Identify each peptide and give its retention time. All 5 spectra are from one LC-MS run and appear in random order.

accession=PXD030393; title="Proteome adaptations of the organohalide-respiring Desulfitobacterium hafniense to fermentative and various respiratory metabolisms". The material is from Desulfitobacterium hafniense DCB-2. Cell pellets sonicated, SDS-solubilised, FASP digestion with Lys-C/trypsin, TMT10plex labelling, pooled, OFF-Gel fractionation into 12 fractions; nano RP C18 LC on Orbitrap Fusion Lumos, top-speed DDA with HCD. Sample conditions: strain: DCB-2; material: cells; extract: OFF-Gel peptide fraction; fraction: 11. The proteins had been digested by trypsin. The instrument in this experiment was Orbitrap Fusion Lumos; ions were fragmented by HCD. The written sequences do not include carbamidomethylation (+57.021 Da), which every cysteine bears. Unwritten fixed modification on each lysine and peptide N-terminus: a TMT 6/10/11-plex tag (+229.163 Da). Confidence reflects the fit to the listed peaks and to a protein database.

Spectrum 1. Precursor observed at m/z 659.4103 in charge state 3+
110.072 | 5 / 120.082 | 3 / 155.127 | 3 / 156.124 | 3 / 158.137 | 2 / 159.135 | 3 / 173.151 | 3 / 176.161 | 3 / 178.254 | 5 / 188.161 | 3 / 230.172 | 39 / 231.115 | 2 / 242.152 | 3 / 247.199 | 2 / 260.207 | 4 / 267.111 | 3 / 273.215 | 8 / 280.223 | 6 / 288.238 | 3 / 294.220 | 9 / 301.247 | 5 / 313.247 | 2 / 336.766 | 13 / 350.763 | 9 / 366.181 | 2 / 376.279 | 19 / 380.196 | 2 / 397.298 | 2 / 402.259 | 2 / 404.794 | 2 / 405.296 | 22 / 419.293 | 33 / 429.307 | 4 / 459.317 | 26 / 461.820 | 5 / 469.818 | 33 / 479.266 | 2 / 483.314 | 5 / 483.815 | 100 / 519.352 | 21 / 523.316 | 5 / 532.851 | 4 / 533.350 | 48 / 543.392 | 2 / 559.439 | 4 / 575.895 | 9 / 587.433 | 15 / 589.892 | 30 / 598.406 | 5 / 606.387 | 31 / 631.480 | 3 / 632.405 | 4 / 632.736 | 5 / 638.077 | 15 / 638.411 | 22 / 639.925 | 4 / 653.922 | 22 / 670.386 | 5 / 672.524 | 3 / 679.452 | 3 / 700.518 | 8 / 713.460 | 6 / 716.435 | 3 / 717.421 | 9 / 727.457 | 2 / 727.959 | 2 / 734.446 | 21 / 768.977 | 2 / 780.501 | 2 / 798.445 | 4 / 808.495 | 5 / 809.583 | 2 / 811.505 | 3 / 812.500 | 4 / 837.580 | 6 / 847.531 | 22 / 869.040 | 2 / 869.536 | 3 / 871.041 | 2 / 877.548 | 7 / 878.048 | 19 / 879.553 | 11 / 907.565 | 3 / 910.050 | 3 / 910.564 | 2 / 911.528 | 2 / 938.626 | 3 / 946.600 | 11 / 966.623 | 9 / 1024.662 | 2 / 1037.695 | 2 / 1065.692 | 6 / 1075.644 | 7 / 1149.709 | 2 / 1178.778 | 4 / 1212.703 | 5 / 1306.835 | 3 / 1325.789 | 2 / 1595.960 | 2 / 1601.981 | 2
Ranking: {"KIHEVLQFM(+15.99)K": "secure, 99%"}
Fragment matches:
* 110.072 = immonium H
* 120.082 = immonium F
* 230.172 = whole tag
* 242.152 = int. LQ
* 267.111 = int. HE
* 294.220 = b1^2
* 350.763 = b2^2
* 366.181 = int. HEV
* 376.279 = y1
* 380.196 = int. IHE
* 419.293 = b3^2
* 459.317 = y2-CH4SO
* 479.266 = int. IHEV
* 483.815 = b4^2
* 523.316 = y2
* 533.350 = b5^2
* 559.439 = a1
* 587.433 = b1
* 589.892 = b6^2
* 606.387 = y3-CH4SO
* 638.077 = precursor-CH4SO^3
* 638.411 = precursor-CH4SO^3 13C
* 653.922 = b7^2
* 670.386 = y3
* 672.524 = a2
* 700.518 = b2
* 727.457 = b8^2
* 727.959 = b8^2 13C
* 734.446 = y4-CH4SO
* 798.445 = y4
* 809.583 = a3
* 837.580 = b3
* 847.531 = y5-CH4SO
* 911.528 = y5
* 938.626 = a4
* 946.600 = y6-CH4SO
* 966.623 = b4
* 1037.695 = a5
* 1065.692 = b5
* 1075.644 = y7-CH4SO
* 1178.778 = b6
* 1212.703 = y8-CH4SO
* 1306.835 = b7
* 1325.789 = y9-CH4SO
Recorded at 78.3 min

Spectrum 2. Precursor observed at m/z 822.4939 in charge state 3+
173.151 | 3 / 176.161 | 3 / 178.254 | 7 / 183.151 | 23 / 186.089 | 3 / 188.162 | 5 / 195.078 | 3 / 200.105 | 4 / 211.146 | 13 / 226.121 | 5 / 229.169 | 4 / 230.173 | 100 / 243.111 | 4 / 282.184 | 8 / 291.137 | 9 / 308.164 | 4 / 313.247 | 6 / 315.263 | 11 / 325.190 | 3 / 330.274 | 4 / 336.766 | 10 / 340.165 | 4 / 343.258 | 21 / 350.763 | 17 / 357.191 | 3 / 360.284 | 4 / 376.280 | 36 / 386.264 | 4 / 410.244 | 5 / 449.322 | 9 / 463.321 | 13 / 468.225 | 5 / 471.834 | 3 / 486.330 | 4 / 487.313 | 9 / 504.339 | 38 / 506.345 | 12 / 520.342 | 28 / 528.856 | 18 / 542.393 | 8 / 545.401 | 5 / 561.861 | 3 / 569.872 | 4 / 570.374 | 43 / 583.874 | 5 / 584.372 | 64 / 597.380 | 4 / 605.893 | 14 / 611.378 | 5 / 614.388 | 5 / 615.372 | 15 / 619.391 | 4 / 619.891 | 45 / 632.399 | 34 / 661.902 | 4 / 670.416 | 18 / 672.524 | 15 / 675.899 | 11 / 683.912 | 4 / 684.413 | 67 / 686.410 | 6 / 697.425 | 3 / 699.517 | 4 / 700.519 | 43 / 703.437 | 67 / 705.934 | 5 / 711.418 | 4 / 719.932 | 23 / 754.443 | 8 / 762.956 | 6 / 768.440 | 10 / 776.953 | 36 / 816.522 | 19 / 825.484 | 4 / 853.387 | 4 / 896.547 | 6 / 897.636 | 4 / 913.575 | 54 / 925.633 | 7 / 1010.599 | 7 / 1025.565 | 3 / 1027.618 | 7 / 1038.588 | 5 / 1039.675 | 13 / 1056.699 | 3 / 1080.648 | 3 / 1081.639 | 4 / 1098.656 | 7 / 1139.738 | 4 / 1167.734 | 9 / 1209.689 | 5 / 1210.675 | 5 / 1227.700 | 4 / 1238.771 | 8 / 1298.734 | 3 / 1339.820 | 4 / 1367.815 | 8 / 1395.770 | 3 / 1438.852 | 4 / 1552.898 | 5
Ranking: {"LKPQNQAEANPLAQQK": "secure, 99%"}
Fragment matches:
* 183.151 = int. PL-CO
* 186.089 = int. AN
* 200.105 = int. QA
* 211.146 = int. PL
* 226.121 = int. PQ
* 230.173 = whole tag
* 243.111 = int. QN
* 282.184 = int. PLA
* 315.263 = a1
* 325.190 = int. NPL
* 340.165 = int. PQN
* 343.258 = b1
* 350.763 = b2^2
* 376.280 = y1
* 410.244 = int. PLAQ
* 463.321 = b4^2
* 468.225 = int. PQNQ
* 486.330 = y2-H2O
* 487.313 = y2-NH3
* 504.339 = y2
* 520.342 = b5^2
* 584.372 = b6^2
* 611.378 = b7-NH3^2
* 614.388 = y3-H2O
* 615.372 = y3-NH3
* 619.891 = b7^2
* 632.399 = y3
* 672.524 = a2
* 675.899 = b8-NH3^2
* 684.413 = b8^2
* 686.410 = y4-NH3
* 697.425 = int. KPQN
* 700.519 = b2
* 703.437 = y4
* 711.418 = b9-NH3^2
* 719.932 = b9^2
* 768.440 = b10-NH3^2
* 776.953 = b10^2
* 816.522 = y5
* 825.484 = b11^2
* 896.547 = y6-NH3
* 897.636 = a4
* 913.575 = y6
* 925.633 = b4
* 1010.599 = y7-NH3
* 1027.618 = y7
* 1039.675 = b5
* 1081.639 = y8-NH3
* 1098.656 = y8
* 1139.738 = a6
* 1167.734 = b6
* 1209.689 = y9-H2O
* 1210.675 = y9-NH3
* 1227.700 = y9
* 1238.771 = b7
* 1298.734 = y10
* 1339.820 = a8
* 1367.815 = b8
* 1438.852 = b9
* 1552.898 = b10
Recorded at 73.4 min

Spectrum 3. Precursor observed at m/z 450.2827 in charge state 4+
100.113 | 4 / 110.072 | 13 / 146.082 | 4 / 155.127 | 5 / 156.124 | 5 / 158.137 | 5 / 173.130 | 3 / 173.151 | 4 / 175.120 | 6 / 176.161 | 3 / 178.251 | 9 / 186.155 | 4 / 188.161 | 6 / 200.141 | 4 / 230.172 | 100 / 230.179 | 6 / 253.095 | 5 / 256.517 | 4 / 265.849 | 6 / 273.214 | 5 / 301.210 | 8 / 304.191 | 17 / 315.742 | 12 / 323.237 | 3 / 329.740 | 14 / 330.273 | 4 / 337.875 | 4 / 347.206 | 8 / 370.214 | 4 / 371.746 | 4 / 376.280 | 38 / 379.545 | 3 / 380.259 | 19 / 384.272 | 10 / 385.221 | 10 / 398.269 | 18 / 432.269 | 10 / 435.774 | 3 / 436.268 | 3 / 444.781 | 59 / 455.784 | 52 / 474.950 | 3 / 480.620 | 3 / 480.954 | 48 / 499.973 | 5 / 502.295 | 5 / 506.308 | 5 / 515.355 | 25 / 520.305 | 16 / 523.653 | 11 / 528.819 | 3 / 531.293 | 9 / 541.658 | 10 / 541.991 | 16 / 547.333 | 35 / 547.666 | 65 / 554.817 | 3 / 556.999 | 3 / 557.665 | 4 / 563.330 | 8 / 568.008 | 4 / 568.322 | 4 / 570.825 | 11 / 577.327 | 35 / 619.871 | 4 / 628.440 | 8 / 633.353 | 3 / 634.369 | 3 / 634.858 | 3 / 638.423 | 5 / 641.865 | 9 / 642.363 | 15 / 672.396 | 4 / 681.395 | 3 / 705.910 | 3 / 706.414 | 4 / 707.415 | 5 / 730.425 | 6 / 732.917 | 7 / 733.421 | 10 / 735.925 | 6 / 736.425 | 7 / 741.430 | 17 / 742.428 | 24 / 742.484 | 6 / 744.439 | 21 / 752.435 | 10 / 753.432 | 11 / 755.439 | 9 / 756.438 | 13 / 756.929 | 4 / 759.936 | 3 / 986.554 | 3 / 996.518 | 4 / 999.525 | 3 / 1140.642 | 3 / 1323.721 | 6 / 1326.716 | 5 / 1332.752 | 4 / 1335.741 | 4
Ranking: {"AKHDENIRK": "secure, 99%"}
Fragment matches:
* 110.072 = immonium H
* 230.172 = whole tag
* 265.849 = b3^3
* 273.214 = a1
* 301.210 = b1
* 304.191 = b4^3
* 323.237 = y3^2
* 329.740 = b2^2
* 347.206 = b5^3
* 371.746 = y4-NH3^2
* 376.280 = y1
* 380.259 = y4^2
* 385.221 = b6^3
* 398.269 = b3^2
* 435.774 = y5-H2O^2
* 436.268 = y5-NH3^2
* 444.781 = y5^2
* 455.784 = b4^2
* 474.950 = b8^3
* 499.973 = y8^3
* 502.295 = y6^2
* 515.355 = y2-NH3
* 520.305 = b5^2
* 568.322 = b6-H2O^2
* 570.825 = y7^2
* 577.327 = b6^2
* 628.440 = y3-NH3
* 742.484 = y4-NH3
* 986.554 = y6-NH3
* 1140.642 = y7
Recorded at 45.6 min

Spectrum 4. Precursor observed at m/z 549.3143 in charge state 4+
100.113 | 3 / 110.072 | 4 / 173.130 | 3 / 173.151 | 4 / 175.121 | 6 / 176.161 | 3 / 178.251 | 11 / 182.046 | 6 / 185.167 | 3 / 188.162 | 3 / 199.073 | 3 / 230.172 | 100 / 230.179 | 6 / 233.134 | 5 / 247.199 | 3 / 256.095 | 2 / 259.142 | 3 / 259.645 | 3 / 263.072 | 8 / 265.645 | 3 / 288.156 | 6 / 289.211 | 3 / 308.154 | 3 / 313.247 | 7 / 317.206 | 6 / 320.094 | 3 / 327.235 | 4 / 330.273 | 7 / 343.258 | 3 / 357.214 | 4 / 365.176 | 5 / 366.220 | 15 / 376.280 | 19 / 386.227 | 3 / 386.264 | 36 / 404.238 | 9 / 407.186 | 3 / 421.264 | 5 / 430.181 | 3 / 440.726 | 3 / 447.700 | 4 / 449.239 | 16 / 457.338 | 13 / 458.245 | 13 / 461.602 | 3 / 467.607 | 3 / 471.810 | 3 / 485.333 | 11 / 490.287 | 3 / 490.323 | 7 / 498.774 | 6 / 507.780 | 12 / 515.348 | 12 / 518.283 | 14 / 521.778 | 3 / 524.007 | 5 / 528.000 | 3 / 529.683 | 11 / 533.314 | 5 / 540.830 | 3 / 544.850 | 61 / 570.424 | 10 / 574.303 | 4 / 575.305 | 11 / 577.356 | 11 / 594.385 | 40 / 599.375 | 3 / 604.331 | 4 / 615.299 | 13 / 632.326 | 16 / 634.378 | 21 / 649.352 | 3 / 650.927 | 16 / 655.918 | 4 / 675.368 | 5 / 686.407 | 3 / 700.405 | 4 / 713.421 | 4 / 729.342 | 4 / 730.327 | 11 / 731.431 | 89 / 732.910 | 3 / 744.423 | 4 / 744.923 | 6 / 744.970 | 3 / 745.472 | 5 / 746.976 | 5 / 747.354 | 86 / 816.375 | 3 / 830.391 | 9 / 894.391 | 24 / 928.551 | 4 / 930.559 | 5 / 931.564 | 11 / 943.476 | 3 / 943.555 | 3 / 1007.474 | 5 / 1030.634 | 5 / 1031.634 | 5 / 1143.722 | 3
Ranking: {"SSNGGDM(+15.99)LVKPGSNK": "secure, 99%"}
Fragment matches:
* 230.172 = whole tag
* 263.072 = int. DM(+15.99)
* 289.211 = a1
* 317.206 = b1
* 320.094 = int. GDM(+15.99)
* 357.214 = y5-H2O^2
* 366.220 = y5^2
* 376.280 = y1
* 386.227 = b2-H2O
* 404.238 = b2
* 457.338 = int. VK
* 490.287 = a3
* 490.323 = y2
* 518.283 = b3
* 533.314 = precursor-CH4SO^4
* 544.850 = y6^2
* 570.424 = int. LVK
* 575.305 = b4
* 577.356 = y3
* 594.385 = y7^2
* 599.375 = int. KPGS
* 604.331 = a5
* 615.299 = b5-NH3
* 632.326 = b5
* 634.378 = y4
* 650.927 = y8^2
* 713.421 = y5-H2O
* 729.342 = b6-H2O
* 730.327 = b6-NH3
* 731.431 = y5
* 747.354 = b6
* 830.391 = b7-CH4SO
* 894.391 = b7
* 943.476 = b8-CH4SO
* 1007.474 = b8
Recorded at 62.7 min

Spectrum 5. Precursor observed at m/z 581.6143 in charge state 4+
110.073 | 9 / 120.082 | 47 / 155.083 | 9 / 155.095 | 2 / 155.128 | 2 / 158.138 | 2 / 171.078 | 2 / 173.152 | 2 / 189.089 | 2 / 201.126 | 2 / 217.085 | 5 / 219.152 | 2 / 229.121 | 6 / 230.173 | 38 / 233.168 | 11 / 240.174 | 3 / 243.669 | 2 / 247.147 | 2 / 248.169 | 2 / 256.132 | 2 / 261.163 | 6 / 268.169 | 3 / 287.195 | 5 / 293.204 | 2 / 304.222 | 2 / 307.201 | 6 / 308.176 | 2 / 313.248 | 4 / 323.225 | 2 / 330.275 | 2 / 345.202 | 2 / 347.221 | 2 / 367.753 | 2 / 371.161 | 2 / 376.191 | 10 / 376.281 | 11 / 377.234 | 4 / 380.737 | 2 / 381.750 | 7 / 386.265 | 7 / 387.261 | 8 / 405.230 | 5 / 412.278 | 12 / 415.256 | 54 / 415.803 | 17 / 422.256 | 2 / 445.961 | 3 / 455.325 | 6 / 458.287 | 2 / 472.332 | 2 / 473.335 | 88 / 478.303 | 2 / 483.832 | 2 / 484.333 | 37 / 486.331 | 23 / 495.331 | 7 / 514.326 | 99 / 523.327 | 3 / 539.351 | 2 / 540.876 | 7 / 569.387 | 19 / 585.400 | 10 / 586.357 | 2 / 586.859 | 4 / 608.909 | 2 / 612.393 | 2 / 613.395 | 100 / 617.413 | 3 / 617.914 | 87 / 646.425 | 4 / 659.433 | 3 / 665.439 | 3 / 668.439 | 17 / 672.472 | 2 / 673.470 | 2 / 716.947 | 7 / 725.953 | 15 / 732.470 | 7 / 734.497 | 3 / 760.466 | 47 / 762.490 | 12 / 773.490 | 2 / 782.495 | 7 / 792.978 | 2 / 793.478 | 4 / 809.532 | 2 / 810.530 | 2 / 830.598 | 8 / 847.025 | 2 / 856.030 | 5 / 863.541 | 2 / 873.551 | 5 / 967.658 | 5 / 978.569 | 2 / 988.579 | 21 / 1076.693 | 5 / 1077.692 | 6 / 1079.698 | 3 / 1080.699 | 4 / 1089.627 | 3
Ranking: {"GQVVFLDTPGIHKPK": "secure, 99%"}
Fragment matches:
* 110.073 = immonium H
* 120.082 = immonium F
* 155.083 = int. PG
* 189.089 = int. DT-CO
* 201.126 = int. LD-CO
* 217.085 = int. DT
* 219.152 = int. VF-CO
* 229.121 = int. LD
* 230.173 = whole tag
* 233.168 = int. FL-CO
* 247.147 = int. VF
* 256.132 = int. TPG
* 261.163 = int. FL
* 268.169 = int. PGI
* 287.195 = b1
* 308.176 = int. GIH
* 323.225 = y4^3
* 371.161 = int. DTPG
* 376.191 = int. FLD
* 376.281 = y1
* 387.261 = a2
* 405.230 = int. PGIH
* 412.278 = y7^3
* 415.256 = b2
* 415.803 = y3^2
* 445.961 = y8^3
* 455.325 = y2-H2O
* 473.335 = y2
* 484.333 = y4^2
* 486.331 = a3
* 495.331 = int. HK
* 514.326 = b3
* 540.876 = y5^2
* 569.387 = y6^2
* 585.400 = a4
* 613.395 = b4
* 617.914 = y7^2
* 659.433 = y8-H2O^2
* 665.439 = int. GIHK
* 668.439 = y8^2
* 716.947 = y9-H2O^2
* 725.953 = y9^2
* 732.470 = a5
* 760.466 = b5
* 762.490 = int. PGIHK
* 773.490 = y10-H2O^2
* 782.495 = y10^2
* 830.598 = y3
* 847.025 = y11-H2O^2
* 856.030 = y11^2
* 873.551 = b6
* 967.658 = y4
* 988.579 = b7
* 1089.627 = b8
Recorded at 84.6 min